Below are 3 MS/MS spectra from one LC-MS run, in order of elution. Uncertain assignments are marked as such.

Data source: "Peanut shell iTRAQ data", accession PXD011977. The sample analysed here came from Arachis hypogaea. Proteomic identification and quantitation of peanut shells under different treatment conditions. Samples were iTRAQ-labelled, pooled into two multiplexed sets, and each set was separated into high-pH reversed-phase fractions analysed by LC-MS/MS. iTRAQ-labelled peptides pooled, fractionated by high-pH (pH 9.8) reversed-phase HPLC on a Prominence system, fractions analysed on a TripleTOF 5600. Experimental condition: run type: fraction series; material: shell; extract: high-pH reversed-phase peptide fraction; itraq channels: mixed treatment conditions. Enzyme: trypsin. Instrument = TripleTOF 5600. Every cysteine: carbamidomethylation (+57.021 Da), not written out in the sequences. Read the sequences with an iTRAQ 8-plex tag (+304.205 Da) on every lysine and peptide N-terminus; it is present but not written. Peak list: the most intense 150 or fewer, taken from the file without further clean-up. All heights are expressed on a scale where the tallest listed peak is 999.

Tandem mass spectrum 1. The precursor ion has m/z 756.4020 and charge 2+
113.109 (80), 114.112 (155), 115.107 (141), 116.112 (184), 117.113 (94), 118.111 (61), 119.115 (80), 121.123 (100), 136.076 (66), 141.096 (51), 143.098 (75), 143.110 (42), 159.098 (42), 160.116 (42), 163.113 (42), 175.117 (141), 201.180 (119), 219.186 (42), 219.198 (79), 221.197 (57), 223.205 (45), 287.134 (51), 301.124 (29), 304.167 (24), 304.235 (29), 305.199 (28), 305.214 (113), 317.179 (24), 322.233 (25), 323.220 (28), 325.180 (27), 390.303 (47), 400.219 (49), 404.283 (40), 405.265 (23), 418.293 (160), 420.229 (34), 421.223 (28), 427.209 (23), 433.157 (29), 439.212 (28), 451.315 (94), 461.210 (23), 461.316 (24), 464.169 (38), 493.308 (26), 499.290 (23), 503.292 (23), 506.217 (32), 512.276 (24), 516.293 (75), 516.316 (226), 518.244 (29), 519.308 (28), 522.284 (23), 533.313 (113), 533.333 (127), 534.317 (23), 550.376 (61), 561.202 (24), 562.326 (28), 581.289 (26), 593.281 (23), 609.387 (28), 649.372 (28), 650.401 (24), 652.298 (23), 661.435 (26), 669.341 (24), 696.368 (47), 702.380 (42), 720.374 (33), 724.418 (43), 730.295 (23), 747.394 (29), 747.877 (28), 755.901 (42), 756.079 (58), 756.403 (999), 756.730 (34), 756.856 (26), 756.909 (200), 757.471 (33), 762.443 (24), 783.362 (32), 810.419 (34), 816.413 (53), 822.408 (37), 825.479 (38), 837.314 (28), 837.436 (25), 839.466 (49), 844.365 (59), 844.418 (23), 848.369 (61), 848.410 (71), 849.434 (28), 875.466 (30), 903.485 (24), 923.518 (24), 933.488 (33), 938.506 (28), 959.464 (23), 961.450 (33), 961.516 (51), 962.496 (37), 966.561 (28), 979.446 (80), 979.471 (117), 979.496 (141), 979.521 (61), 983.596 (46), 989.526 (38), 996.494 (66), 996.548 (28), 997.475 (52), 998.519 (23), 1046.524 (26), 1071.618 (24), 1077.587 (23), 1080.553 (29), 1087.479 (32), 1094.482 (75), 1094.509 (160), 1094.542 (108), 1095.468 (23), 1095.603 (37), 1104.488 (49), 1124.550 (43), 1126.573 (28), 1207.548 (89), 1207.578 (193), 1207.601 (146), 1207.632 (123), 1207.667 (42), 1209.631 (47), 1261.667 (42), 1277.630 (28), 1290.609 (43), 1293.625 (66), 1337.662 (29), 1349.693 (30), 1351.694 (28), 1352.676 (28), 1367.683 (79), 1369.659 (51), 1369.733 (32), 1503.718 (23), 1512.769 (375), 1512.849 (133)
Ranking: {"IDYNADVLER": 0.80, "another sequence or form": 0.20}
Annotation: reporter 113.109, reporter 114.112, reporter 115.107, reporter 116.112, reporter 117.113, reporter 118.111, reporter 119.115, reporter 121.123, immonium Y 136.076, y1 175.117, y2-NH3 287.134, y2 304.167, cleaved tag 305.214, a1 390.303, y3-NH3 400.219, b1 418.293, y4-NH3 499.290, y4 516.316, b2 533.333, y6 702.380, precursor-H2O++ 747.394, precursor-NH3++ 747.877, precursor++ 756.403, precursor++ isotope 756.909, b4 810.419, y7 816.413, b6-NH3 979.471, y8 979.496, b6 996.494, y9 1094.509, b9 1337.662

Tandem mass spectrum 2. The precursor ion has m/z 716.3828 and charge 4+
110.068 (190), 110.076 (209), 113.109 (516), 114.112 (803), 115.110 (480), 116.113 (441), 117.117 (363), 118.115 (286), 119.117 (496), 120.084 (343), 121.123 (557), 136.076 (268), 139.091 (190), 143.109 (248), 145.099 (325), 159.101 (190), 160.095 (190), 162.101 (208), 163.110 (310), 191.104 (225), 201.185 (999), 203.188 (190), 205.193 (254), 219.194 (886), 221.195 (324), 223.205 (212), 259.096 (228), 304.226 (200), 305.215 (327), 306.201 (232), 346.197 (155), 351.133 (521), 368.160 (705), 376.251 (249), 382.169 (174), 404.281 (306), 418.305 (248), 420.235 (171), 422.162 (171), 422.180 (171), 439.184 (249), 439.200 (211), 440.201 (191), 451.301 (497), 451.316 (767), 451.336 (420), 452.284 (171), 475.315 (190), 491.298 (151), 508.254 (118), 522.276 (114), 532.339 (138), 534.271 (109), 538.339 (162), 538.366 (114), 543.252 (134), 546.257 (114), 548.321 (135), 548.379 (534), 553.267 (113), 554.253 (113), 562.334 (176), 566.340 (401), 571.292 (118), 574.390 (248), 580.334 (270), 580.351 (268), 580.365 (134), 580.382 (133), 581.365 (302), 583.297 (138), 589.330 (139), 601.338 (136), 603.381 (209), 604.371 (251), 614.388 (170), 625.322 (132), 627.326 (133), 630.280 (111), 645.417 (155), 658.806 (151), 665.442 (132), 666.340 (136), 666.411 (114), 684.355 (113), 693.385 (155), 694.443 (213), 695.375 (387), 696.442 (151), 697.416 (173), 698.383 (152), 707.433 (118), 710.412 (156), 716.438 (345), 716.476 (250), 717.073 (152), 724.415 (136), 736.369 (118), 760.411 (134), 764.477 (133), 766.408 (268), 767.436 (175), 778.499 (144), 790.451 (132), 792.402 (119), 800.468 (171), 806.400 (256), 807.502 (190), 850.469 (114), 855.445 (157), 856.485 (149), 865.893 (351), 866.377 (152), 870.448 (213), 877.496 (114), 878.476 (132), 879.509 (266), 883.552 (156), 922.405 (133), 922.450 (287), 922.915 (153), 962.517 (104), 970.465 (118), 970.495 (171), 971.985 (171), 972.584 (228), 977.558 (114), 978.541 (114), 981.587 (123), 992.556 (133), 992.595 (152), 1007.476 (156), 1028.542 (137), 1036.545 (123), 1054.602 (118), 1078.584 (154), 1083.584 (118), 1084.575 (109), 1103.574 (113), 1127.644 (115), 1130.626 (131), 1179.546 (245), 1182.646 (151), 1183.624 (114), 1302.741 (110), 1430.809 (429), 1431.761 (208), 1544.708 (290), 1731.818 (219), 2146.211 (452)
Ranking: {"VGQGDDSSEHIDGELVLNIEK": 0.90}
PTMs: only the fixed ones
Chemical formula: C108[13C]14H200N32[15N]2O44
Stretches of unproven order: G2-E9, I11-D12, G13-E14, N18-I19
Annotation: immonium H 110.068, reporter 113.109, reporter 114.112, reporter 115.110, reporter 116.113, reporter 117.117, reporter 118.115, reporter 119.117, reporter 121.123, cleaved tag 305.215, b1 404.281, y1 451.316, y5-NH3++ 452.284, y2 580.365, b10++ 658.806, y4-NH3 790.451, y4 807.502, b14++ 865.893, b15++ 922.450, b16++ 971.985, b9 1179.546, precursor++ 1431.761, b12 1544.708

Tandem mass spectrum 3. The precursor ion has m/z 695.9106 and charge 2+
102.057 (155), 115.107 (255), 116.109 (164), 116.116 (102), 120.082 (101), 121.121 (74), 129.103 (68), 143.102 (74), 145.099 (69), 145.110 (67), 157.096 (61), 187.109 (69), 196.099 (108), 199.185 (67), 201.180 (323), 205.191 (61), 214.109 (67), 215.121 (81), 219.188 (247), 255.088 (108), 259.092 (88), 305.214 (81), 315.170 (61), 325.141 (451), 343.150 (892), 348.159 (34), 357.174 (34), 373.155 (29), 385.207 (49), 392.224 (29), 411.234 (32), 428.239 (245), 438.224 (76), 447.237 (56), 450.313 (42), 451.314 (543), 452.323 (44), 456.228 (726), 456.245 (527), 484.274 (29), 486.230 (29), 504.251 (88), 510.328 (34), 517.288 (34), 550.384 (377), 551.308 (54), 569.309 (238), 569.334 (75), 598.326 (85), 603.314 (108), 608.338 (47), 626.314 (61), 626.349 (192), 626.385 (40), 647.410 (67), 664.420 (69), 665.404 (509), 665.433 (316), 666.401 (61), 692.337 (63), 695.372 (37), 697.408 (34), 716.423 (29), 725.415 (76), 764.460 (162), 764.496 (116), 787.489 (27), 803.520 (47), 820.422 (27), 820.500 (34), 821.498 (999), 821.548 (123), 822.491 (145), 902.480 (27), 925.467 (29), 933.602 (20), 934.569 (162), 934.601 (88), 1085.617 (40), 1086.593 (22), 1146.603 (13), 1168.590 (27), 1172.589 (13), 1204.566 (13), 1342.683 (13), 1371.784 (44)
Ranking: no reliable match